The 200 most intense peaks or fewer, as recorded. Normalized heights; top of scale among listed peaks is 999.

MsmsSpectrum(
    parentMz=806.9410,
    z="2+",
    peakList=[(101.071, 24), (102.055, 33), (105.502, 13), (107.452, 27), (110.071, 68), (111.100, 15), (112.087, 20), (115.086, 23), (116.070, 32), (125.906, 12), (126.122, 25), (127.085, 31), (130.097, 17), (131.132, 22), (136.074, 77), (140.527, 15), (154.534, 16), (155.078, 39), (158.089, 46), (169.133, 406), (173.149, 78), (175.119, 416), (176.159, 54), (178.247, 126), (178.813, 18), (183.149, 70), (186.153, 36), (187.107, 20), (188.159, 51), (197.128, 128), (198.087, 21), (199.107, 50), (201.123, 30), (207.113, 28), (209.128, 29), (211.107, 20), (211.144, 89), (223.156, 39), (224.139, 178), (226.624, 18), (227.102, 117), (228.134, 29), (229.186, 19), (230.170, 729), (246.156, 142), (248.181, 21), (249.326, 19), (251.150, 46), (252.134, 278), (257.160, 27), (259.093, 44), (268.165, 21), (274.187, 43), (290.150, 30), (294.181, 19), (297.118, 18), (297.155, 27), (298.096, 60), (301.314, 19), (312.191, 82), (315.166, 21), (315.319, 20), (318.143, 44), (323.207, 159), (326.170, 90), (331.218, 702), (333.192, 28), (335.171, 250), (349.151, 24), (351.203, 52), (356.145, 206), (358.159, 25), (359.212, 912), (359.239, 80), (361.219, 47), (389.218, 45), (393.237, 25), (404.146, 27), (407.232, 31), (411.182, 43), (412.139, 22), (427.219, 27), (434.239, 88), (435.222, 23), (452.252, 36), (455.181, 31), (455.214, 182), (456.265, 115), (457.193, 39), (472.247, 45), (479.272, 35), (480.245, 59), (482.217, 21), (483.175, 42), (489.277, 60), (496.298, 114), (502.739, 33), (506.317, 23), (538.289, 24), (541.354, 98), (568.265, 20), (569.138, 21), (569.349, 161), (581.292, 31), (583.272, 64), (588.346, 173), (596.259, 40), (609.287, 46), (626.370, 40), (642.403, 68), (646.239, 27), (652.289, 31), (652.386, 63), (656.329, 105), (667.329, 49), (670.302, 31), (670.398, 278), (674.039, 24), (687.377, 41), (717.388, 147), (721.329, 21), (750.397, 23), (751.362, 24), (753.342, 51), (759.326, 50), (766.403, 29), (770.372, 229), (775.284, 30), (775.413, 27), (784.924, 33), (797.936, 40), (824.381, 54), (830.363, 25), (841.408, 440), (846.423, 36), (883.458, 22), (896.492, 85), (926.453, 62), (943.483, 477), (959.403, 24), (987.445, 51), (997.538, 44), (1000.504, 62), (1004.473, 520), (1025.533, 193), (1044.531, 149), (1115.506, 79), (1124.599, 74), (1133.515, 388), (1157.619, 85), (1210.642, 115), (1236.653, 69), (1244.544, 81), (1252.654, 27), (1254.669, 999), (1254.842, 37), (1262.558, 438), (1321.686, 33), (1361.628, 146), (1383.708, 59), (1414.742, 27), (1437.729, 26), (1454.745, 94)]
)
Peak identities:
y1+	175.119
y2+	274.187
y3+	361.219
y4+	489.277
y5+	588.346
y6+	717.388
y7+	846.423
y8+	943.483
y8++	472.247
y9+	1044.531
y10+	1157.619
y11+	1254.669
b1+	359.212
b2+	456.265
b3+	569.349
b4+	670.398
b6+	896.492
b7+	1025.533
b8+	1124.599
b9+	1252.654
y2-NH3+	257.160
y8-NH3+	926.453
y11-H2O+	1236.653
b4-H2O+	652.386
b10-H2O+	1321.686
a1+	331.218
a3+	541.354
a4+	642.403
a7+	997.538
parent-H2O++	797.936
int. PL-CO	183.149
int. SV	187.107
int. TP	199.107
int. PL	211.144
int. PE	227.102
int. VQ	228.134
int. EE	259.093
int. PLT-H2O	294.181
int. VQS-H2O	297.155
int. PLT	312.191
int. VQS	315.166
int. PEE	356.145
int. EEV	358.159
int. PEEV	455.214
int. TPEE	457.193
int. PLTPE	538.289
int. PEEVQ	583.272
int. PLTPEE	667.329
int. PEEVQS	670.302
Q immonium	101.071
E immonium	102.055
R-NH3 immonium	112.087
intact tag	230.170
reporter	126.122
reporter	131.132
Putative IDs: {"[+229.1629]-EPLTPEEVQSVR": "confident, 99%"}
Modifications: a TMT 6/10/11-plex tag on the N-terminus | Share of listed intensity explained: 51% | Organism: Homo sapiens | Order taken from the database: none

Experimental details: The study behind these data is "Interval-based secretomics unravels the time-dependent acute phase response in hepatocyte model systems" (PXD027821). The sample was obtained from Homo sapiens. Recorded for this sample: material: secretome (cell culture supernatant). The proteins had been digested by trypsin. Data were collected on Q Exactive.